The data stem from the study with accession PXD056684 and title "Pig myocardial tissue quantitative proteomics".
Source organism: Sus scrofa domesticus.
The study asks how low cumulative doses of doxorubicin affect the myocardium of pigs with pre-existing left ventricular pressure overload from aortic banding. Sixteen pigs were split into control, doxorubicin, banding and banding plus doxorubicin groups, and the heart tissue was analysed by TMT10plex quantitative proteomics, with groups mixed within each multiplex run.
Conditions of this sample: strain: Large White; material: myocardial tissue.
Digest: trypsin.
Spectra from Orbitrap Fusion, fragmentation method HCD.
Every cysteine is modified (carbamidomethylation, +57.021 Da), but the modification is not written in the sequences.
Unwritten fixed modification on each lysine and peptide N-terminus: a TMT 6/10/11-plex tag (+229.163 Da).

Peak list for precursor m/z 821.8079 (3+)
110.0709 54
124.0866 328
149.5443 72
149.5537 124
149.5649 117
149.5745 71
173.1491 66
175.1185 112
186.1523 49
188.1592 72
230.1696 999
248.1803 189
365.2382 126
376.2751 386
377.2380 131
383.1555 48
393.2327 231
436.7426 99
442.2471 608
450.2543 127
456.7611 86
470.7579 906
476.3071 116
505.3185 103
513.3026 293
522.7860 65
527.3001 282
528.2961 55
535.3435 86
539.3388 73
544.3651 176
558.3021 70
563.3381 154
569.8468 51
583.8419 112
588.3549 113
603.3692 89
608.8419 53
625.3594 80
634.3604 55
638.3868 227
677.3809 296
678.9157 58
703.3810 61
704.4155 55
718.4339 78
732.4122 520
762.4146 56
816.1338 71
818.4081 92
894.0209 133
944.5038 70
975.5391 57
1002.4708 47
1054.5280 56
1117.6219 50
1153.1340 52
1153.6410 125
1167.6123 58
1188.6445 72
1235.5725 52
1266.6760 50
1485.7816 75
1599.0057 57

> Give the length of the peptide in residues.
A total of 16 residues.

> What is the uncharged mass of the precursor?
Multiplying (m/z − 1.00728) by 3 gives a neutral mass of 2462.402 Da.

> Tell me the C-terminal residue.
That is lysine (K).

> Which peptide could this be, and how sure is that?
1. YGINPVSLDVGKQEEK [99%]

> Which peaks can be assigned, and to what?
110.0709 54 ?
124.0866 328 ?
149.5443 72 ?
149.5537 124 ?
149.5649 117 ?
149.5745 71 ?
173.1491 66 ?
175.1185 112 ?
186.1523 49 ?
188.1592 72 ?
230.1696 999 tag ion
248.1803 189 ?
365.2382 126 a1
376.2751 386 y1
377.2380 131 ?
383.1555 48 ?
393.2327 231 b1
436.7426 99 ?
442.2471 608 ?
450.2543 127 b2
456.7611 86 ?
470.7579 906 ?
476.3071 116 ?
505.3185 103 y2
513.3026 293 ?
522.7860 65 ?
527.3001 282 ?
528.2961 55 ?
535.3435 86 a3
539.3388 73 ?
544.3651 176 ?
558.3021 70 ?
563.3381 154 b3
569.8468 51 ?
583.8419 112 ?
588.3549 113 ?
603.3692 89 ?
608.8419 53 ?
625.3594 80 ?
634.3604 55 y3
638.3868 227 y7^2
677.3809 296 b4
678.9157 58 ?
703.3810 61 ?
704.4155 55 ?
718.4339 78 ?
732.4122 520 ?
762.4146 56 y4
816.1338 71 precursor-NH3^3
818.4081 92 ?
894.0209 133 y12^2
944.5038 70 ?
975.5391 57 ?
1002.4708 47 ?
1054.5280 56 ?
1117.6219 50 ?
1153.1340 52 ?
1153.6410 125 ?
1167.6123 58 ?
1188.6445 72 b9
1235.5725 52 ?
1266.6760 50 ?
1485.7816 75 ?
1599.0057 57 ?

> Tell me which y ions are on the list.
y1, y2, y3, y4, y7 and y12.

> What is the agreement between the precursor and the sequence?
Calculated m/z 821.8069 implies an error of +1.2 ppm.

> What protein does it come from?
Alpha-aminoadipic semialdehyde synthase, mitochondrial (AASS, A0A8D0YUY5), residues 591 to 606 (shared; other genes: 7).

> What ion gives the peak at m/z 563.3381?
The m/z 563.3381 peak is b3, meaning the first 3 residues (YGI), charge 1+.